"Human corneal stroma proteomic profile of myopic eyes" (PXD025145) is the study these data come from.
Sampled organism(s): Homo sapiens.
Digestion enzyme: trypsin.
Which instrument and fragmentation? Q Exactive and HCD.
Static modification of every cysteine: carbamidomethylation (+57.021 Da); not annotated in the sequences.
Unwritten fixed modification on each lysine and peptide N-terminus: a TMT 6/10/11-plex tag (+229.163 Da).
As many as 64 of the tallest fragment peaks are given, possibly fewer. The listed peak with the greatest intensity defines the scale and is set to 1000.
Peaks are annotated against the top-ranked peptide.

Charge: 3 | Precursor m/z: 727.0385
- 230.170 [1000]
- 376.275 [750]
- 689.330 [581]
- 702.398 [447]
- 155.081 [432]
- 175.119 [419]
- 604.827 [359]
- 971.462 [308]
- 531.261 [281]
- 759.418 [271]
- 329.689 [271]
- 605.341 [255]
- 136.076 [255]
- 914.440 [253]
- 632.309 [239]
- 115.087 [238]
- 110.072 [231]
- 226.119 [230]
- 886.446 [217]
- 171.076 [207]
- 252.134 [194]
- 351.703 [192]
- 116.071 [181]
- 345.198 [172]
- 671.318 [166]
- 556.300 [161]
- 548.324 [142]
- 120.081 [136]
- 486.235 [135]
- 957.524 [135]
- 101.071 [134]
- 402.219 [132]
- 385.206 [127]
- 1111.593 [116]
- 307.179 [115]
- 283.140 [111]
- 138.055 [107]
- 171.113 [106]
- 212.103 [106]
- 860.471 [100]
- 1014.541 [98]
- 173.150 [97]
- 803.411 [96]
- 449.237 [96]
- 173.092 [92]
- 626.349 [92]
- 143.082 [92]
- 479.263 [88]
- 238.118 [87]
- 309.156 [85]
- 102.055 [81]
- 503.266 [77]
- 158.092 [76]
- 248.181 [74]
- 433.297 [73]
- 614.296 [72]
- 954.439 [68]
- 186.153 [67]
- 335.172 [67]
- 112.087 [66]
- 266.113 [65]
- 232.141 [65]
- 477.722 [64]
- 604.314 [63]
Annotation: 376.28 y1, 548.32 y3, 605.34 y4, 702.40 y5, 351.70 y5++, 759.42 y6, 860.47 y7, 957.52 y8, 479.26 y8++, 1014.54 y9, 1111.59 y10, 556.30 y10++, 604.83 y11++, 345.20 b1, 402.22 b2, 531.26 b3, 632.31 b4, 689.33 b5, 914.44 b7, 971.46 b8, 614.30 b4-H2O, 671.32 b5-H2O, 954.44 b8-NH3, 503.27 a3, 604.31 a4, 886.45 a7, 155.08 internal GP, 212.10 internal GPG, 226.12 internal PQ, 252.13 internal GPP, 283.14 internal GPQ, 309.16 internal GPPG, 101.07 Imm-Q, 102.06 Imm-E, 230.17 tag ion
Candidate peptides:
- N[Deamidated]GETGPQGPPGPTGPGGDK (almost certain)
Modified residues: deamidation on N1; Theoretical neutral mass: 2178.0959 Da; Error: -1.0 ppm; Explained intensity: 68%; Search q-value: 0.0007; From protein: Collagen alpha-1(III) chain (COL3A1, P02461); Organism: Homo sapiens